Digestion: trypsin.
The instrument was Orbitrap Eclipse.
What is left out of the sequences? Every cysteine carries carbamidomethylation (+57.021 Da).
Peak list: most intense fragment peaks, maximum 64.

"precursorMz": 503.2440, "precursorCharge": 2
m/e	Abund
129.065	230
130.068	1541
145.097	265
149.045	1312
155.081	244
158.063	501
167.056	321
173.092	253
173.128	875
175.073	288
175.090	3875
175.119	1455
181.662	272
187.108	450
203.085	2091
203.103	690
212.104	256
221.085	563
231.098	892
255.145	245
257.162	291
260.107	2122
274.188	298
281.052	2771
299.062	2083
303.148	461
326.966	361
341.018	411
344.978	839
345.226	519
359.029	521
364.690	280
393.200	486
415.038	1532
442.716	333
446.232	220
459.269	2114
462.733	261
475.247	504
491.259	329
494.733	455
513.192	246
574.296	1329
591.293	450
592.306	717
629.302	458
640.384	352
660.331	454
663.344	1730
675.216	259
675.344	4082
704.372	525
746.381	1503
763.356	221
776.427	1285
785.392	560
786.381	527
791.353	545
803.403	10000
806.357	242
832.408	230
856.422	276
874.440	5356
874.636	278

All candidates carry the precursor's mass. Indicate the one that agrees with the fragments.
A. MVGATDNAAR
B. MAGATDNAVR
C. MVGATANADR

B, sequence MAGATDNAVR.

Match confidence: 99%
Identified fragments: [(175.119, "y1"), (274.188, "y2"), (345.226, "y3"), (459.269, "y4"), (574.296, "y5"), (675.344, "y6"), (746.381, "y7"), (803.403, "y8"), (874.440, "y9"), (203.085, "b2"), (260.107, "b3"), (257.162, "y2-17"), (364.690, "y7-18(2+)"), (785.392, "y8-18"), (786.381, "y8-17"), (393.200, "y8-18(2+)"), (856.422, "y9-18"), (175.090, "a2"), (494.733, "parent-17(2+)"), (129.065, "internal AG"), (145.097, "internal AT-28"), (155.081, "internal AT-18"), (173.092, "internal AT")]